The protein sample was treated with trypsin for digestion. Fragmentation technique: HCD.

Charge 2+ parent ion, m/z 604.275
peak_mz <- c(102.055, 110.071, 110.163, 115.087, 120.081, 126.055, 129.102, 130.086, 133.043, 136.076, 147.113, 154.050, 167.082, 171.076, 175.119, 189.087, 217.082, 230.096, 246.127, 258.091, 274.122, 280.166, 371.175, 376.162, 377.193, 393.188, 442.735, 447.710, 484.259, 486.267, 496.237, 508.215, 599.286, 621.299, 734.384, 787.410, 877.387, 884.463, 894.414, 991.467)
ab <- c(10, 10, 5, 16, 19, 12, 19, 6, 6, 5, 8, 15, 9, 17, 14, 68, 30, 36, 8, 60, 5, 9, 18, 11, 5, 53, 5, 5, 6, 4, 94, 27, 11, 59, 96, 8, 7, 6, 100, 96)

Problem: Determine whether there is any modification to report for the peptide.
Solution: Yes, the peptide carries carbamidomethylation on C4 and dioxidation on W8.

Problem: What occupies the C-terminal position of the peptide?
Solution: R = arginine.

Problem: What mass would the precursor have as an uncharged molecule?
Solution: With 1.00728 as the proton mass, (m/z − 1.00728) × 2 = 1206.535 Da.

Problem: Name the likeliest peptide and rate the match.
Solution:
1) SEPC[+57.0215]LLDW[+31.9898]R (strong, 90%)

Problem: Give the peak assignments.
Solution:
894.414 → y6
991.467 → y7
734.384 → y5
496.237 → y7²⁺
189.087 → a2
258.091 → internal PC[+57.0215]
621.299 → y4
393.188 → y2
230.096 → internal PC[+57.0215]-CO
217.082 → b2
508.215 → y3
371.175 → internal PC[+57.0215]L
175.119 → y1
376.162 → y2-NH3
599.286 → internal PC[+57.0215]LLD
102.055 → imm E
246.127 → internal C[+57.0215]L-CO
877.387 → y6-NH3
133.043 → imm C(cam)
484.259 → internal PC[+57.0215]LL
447.710 → y6²⁺
274.122 → internal C[+57.0215]L